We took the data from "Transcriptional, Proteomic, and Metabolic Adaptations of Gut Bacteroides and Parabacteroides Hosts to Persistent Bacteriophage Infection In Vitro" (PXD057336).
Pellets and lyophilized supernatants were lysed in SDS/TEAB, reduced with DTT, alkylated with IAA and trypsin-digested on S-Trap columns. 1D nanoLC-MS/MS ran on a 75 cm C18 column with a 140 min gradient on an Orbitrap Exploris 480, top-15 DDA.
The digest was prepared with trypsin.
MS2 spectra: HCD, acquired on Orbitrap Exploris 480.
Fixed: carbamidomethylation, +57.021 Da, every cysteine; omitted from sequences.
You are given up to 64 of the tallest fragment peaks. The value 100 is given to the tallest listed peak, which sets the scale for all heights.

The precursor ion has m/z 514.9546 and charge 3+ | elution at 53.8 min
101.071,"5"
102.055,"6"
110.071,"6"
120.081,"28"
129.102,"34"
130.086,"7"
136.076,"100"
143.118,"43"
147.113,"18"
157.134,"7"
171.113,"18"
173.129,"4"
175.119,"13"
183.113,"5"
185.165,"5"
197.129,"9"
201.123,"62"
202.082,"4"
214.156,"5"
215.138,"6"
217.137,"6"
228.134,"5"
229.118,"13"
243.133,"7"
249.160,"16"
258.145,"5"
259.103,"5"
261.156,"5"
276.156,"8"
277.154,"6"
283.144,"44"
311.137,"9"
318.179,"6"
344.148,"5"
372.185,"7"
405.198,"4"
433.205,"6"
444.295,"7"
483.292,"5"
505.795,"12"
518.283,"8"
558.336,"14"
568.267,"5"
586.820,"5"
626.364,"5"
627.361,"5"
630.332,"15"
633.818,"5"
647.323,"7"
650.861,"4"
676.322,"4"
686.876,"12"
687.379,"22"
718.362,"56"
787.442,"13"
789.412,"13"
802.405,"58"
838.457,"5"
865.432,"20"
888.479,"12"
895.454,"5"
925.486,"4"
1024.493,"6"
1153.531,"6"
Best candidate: AVISNGLVLDKN(+0.98)GNK (0.98)
Error: +0.4 ppm
Cleavages seen: 10 of 14
Peaks accounted for: y1 (147.11) | y2 (261.16) | y3 (318.18) | y4 (433.21) | y6 (676.32) | y7 (789.41) | y8 (888.48) | y11²⁺ (586.82) | y12²⁺ (630.33) | y13²⁺ (686.88) | b2 (171.11) | y1-H2O (129.10) | y1-NH3 (130.09) | a2 (143.12)